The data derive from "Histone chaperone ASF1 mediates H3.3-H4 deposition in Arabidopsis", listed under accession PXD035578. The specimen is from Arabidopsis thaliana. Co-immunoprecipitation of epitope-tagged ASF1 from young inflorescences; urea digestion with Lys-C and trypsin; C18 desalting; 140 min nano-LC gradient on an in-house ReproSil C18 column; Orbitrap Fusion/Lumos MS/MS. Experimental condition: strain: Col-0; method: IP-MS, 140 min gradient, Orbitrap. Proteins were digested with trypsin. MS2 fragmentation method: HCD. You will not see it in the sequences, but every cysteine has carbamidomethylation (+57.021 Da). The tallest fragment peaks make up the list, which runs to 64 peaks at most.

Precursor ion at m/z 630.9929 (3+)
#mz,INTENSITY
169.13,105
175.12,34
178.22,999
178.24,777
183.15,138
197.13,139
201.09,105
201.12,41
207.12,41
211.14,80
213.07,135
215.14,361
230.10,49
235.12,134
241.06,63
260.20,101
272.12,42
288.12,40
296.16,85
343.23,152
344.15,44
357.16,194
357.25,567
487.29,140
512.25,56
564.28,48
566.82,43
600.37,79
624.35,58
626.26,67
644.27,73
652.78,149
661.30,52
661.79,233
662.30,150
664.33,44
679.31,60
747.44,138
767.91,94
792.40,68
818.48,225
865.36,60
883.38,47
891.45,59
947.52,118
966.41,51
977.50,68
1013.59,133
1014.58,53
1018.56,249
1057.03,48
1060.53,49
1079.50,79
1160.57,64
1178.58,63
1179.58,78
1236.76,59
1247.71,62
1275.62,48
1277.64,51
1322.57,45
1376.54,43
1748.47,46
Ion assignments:
y2+ 260.20
y3+ 357.25
y9+ 1013.59
y11+ 1247.71
y11++ 624.35
y14++ 767.91
b3+ 357.16
b6+ 644.27
b12+ 1322.57
b12++ 661.79
y10-H2O++ 566.82
b6-H2O+ 626.26
b12-H2O++ 652.78
a2+ 230.10
int. PHTLD 564.28
int. PHTLDD 679.31
Top hit: CPVTGEPHTLDDIVPIK
Estimated confidence: 90%
PTMs: only the fixed ones
Formula: C83H135N21O27S
Precursor mass error: +0.6 ppm
Explained intensity: 25%
Bond coverage: 6 of 16
Neutral mass: 1889.957 Da
Order not fixed by the main ion series: C1-V3, T4-E6, P7-H8, T9-D12, I13-V14, I16-K17